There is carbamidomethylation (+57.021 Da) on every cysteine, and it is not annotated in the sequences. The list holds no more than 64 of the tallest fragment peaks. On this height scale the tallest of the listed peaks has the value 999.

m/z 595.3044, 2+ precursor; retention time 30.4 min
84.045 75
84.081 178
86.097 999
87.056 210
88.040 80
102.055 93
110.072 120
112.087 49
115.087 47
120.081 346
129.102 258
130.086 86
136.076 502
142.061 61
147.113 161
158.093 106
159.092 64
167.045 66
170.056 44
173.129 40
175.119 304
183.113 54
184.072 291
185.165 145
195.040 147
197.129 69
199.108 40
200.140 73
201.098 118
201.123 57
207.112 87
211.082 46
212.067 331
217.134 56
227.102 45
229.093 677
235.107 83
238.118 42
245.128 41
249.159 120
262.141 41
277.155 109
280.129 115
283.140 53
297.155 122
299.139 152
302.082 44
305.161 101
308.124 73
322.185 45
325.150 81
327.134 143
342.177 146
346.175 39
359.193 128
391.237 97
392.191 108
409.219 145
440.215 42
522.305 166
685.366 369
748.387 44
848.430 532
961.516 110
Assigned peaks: {"175.119": "y(1)", "322.185": "y(2)", "409.219": "y(3)", "522.305": "y(4)", "685.366": "y(5)", "848.430": "y(6)", "961.516": "y(7)", "229.093": "b(2)", "342.177": "b(3)", "158.093": "y(1)-NH3", "305.161": "y(2)-NH3", "392.191": "y(3)-NH3", "211.082": "b(2)-H2O", "212.067": "b(2)-NH3", "325.150": "b(3)-NH3", "87.056": "a(1)", "201.098": "a(2)", "173.129": "internal IS-CO", "183.113": "internal IS-H2O", "201.123": "internal IS", "207.112": "internal SF-CO", "235.107": "internal SF", "249.159": "internal IY-CO", "277.155": "internal IY", "299.139": "internal YY-CO", "327.134": "internal YY", "440.215": "internal IYY", "86.097": "imm. L/I", "112.087": "imm. R-NH3", "120.081": "imm. F", "136.076": "imm. Y"}
Peptide matches: {"NNIYYISFR": 0.99}
Elemental formula: C56H80N14O15
Monoisotopic mass: 1188.5928 Da
Precursor error: +1.3 ppm
Intensity explained: 68%
Backbone bonds with an ion: 7 of 8
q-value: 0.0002
Protein's organism: Plasmodium falciparum
Neutral mass: 1188.594 Da

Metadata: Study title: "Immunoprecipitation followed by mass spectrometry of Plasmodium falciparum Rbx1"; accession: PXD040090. The sample was taken from Plasmodium falciparum 3D7. Recorded for this sample: genotype: episomal PfRbx1-myc expression; treatment: Myc-Trap immunoprecipitation; extract: anti-Myc immunoprecipitate eluate. Proteins were cut into peptides with trypsin. Which instrument and fragmentation? Q Exactive HF and HCD.